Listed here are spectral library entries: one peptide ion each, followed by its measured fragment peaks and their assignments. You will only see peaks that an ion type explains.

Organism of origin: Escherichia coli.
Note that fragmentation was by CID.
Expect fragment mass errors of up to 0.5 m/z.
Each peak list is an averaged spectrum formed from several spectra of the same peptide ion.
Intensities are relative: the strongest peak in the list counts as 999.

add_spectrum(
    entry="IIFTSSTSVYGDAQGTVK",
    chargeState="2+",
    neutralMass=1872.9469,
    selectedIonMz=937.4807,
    ms2=[(404.3, 109, "y4"), (532.3, 108, "y5"), (544.3, 89, "b5-H2O"), (562.3, 89, "b5"), (603.3, 366, "y6"), (604.3, 122, "y6 iso1"), (631.4, 86, "b6-H2O"), (718.4, 179, "y7"), (732.4, 96, "b7-H2O"), (757.4, 110, "y8-H2O"), (775.4, 999, "y8"), (776.4, 392, "y8 iso1"), (819.4, 85, "b8-H2O"), (824.4, 174, "y16(2+)"), (1037.5, 378, "y10"), (1038.5, 256, "y10 iso1"), (1081.5, 180, "b10-H2O"), (1082.6, 127, "b10-H2O iso1"), (1099.5, 245, "b10"), (1100.6, 135, "b10 iso1"), (1124.5, 462, "y11"), (1125.5, 301, "y11 iso1"), (1156.5, 93, "b11"), (1225.5, 202, "y12"), (1226.6, 169, "y12 iso1"), (1271.6, 90, "b12"), (1272.6, 90, "b12 iso1"), (1312.6, 188, "y13"), (1313.5, 168, "y13 iso1"), (1342.6, 95, "b13"), (1399.6, 141, "y14"), (1400.5, 125, "y14 iso1"), (1470.6, 167, "b14"), (1471.6, 143, "b14 iso1"), (1629.7, 85, "y16-H2O"), (1727.8, 108, "b17"), (1728.7, 141, "b17 iso1")]
)
Chance of being right: 0.99